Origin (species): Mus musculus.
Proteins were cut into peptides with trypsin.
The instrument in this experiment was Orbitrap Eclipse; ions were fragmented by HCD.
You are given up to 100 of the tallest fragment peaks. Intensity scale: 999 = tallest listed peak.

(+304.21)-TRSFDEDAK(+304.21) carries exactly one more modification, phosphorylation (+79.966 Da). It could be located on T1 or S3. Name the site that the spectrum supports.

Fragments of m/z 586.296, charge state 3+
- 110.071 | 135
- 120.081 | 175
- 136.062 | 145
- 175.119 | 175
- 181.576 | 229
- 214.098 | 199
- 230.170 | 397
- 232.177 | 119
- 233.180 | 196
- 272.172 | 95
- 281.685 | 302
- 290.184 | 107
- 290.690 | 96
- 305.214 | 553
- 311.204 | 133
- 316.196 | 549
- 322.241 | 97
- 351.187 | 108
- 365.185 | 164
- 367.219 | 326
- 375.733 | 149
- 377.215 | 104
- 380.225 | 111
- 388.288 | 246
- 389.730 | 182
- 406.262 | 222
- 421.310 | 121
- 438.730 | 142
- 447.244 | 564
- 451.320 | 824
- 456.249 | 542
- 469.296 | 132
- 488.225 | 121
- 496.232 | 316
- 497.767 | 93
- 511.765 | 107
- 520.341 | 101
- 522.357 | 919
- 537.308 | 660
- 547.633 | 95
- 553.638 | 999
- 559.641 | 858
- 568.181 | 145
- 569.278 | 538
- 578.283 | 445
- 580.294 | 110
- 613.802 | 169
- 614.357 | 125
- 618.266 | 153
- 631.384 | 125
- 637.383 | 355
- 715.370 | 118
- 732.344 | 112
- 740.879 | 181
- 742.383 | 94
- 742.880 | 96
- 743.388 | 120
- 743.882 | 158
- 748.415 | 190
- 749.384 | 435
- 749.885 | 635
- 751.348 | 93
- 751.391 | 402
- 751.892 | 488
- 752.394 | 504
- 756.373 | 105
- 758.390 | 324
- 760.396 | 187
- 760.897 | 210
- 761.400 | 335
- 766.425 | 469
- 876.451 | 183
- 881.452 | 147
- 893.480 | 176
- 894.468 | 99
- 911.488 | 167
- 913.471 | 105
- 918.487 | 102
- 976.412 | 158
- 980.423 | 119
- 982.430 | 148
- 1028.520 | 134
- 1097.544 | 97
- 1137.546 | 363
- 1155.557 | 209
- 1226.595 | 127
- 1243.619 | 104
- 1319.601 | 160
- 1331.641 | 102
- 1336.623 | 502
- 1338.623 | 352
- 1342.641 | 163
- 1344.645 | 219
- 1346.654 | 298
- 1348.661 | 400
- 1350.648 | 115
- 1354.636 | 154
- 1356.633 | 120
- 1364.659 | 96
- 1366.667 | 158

Modification at S3 explains b2^2+ at 281.685 and b1 at 406.262; modification at T1 does not. The site is S3, that is, (+304.21)-TRS(+79.97)FDEDAK(+304.21).

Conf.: 0.99
Fragment annotation:
553.638 precursor-H3PO4^3+
522.357 y2
451.320 y1
447.244 b5-H3PO4^2+
305.214 cleaved tag
316.196 b3-H3PO4^2+
569.278 b7-H3PO4^2+
766.425 y4
1137.546 b7-H3PO4
637.383 y3
496.232 b5^2+
281.685 b2^2+
406.262 b1
748.415 y4-H2O
389.730 b4-H3PO4^2+
893.480 b5-H3PO4
120.081 imm. F
365.185 b3^2+
618.266 b7^2+
881.452 y5
1028.520 y6
631.384 b3-H3PO4
580.294 precursor-H2O^3+
511.765 b6-H3PO4^2+
1097.544 y7-H3PO4